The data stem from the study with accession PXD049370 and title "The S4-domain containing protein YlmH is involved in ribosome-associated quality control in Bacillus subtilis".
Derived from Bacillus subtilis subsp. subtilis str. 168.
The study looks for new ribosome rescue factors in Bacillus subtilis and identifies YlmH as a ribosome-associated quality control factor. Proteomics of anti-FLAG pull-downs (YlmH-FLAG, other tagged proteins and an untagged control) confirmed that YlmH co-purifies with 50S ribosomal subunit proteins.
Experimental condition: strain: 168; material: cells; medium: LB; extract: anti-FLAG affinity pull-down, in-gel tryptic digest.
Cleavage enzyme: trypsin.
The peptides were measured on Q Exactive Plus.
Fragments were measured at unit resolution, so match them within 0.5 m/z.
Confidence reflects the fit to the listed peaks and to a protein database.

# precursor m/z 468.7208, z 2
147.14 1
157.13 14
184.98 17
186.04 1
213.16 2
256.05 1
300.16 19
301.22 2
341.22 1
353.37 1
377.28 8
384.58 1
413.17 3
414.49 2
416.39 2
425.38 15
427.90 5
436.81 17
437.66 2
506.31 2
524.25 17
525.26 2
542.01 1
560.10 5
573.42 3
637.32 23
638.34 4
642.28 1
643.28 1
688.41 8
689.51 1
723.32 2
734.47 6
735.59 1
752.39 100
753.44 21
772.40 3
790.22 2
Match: [+26.0157]-SADLM[+15.9949]TEK
Est. probability: 0.65
Other candidates: something else - 0.35
Annotated peaks:
- y1, 147.14
- a2, 157.13
- b2, 184.98
- b3, 300.16
- y3, 377.28
- b4, 413.17
- y4, 524.25
- y4 13C, 525.26
- b5, 560.10
- y5, 637.32
- y5 13C, 638.34
- y6-H2O, 734.47
- y6-H2O 13C, 735.59
- y6, 752.39
- y6 13C, 753.44
- b7-H2O, 772.40